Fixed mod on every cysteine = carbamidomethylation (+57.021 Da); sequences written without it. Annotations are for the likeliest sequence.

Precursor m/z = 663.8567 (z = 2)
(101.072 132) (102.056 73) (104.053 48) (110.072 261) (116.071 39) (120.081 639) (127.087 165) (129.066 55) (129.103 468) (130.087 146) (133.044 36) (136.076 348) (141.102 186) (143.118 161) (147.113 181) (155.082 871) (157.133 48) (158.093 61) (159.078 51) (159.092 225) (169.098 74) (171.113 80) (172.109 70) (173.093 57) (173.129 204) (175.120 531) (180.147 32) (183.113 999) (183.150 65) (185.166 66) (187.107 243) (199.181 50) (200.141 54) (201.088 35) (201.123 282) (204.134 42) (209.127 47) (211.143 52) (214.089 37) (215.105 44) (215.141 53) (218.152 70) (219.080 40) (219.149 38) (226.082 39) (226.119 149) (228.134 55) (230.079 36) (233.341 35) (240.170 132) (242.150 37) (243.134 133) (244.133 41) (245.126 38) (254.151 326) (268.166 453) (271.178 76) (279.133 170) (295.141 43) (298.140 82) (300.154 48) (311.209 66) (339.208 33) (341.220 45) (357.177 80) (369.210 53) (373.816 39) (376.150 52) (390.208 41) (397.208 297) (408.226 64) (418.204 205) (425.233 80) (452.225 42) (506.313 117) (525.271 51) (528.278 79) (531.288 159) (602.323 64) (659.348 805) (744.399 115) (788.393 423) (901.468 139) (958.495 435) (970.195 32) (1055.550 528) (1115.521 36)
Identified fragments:
175.120 → y1
418.204 → y4
531.288 → y5
602.323 → y6
659.348 → y7
788.393 → y8
901.468 → y9
958.495 → y10
1055.550 → y11
528.278 → y11++
201.123 → b2
369.210 → b4
158.093 → y1-NH3
183.113 → b2-H2O
254.151 → b3-H2O
408.226 → b5-H2O
173.129 → a2
341.220 → a4
226.119 → int APG
242.150 → int GAI
268.166 → int PGL
300.154 → int GLE
357.177 → int GLEG
397.208 → int PGLE
102.056 → E immonium
Top candidate: ISAPGLEGAIAGS(+27.99)R
Posterior probability: 80%
Could also be: something else - 20%
Precursor neutral mass: 1325.699 Da

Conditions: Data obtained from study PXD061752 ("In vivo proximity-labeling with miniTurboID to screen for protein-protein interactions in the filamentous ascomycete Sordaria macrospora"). The sample was prepared from Sordaria macrospora. Conditions of this sample: material: mycelium, biotin affinity-enriched proteins; medium: Biomalt maize medium. Proteolysis: trypsin. Instrument of acquisition: Q Exactive HF. Where isotope peaks gave a fragment's charge, it was converted to its singly charged m/z.